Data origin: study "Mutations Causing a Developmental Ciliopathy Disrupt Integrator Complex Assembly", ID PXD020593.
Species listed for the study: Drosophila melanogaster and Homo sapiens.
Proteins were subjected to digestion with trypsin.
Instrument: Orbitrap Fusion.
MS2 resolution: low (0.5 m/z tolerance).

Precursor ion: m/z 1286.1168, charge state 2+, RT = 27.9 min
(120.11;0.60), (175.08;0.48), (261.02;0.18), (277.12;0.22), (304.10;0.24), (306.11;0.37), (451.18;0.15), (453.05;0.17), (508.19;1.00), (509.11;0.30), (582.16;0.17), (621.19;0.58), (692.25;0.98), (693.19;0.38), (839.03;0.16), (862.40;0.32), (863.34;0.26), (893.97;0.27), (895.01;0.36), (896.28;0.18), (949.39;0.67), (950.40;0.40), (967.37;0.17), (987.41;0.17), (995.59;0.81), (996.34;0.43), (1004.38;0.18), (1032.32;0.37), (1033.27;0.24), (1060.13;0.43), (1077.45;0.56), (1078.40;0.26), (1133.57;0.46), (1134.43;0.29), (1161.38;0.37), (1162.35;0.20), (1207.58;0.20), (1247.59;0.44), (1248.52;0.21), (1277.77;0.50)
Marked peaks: y1 +R at 175.08 | y2 +E at 304.10 | y3 +F at 451.18 | y4 +G at 508.19 | y5 +L at 621.19 | y6 +A at 692.25 | y8 +GI at 862.40 | y9 +S at 949.39 | y10 +Q at 1077.45 | y12 +GL at 1247.59 | y15^2 +HEY at 839.03 | y18^2 +GQQ at 995.59 | y19^2 +E at 1060.13 | y20^2 +F at 1133.57 | y21^2 +F at 1207.58 | b3 +SAF at 306.11 | b4 +F at 453.05 | b5 +E at 582.16 | b9 at 1032.32 | b10 +E at 1161.38 | y16-18^2 at 893.97 | a9 at 1004.38 | Imm-F at 120.11 | y4+i at 509.11 | y6+i at 693.19 | y9+i at 950.40 | b9+i at 1033.27 | y10+i at 1078.40 | b10+i at 1162.35 | y12+i at 1248.52
What it could be:
1. SAFFEGQQHEYGLQSGIALGFER, probability 99%
PTMs: none
Elemental formula: C116H167N31O36
Calculated monoisotopic mass: 2570.2190 Da
Intensity explained: 81%
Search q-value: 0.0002
Protein: Integrator complex subunit 2 (IntS2, Q9VX31)
Protein positions: 99-121
Measured neutral mass: 2570.219 Da
Residues the ladder does not order: S1-A2, G6-Q8, G12-L13, G16-I17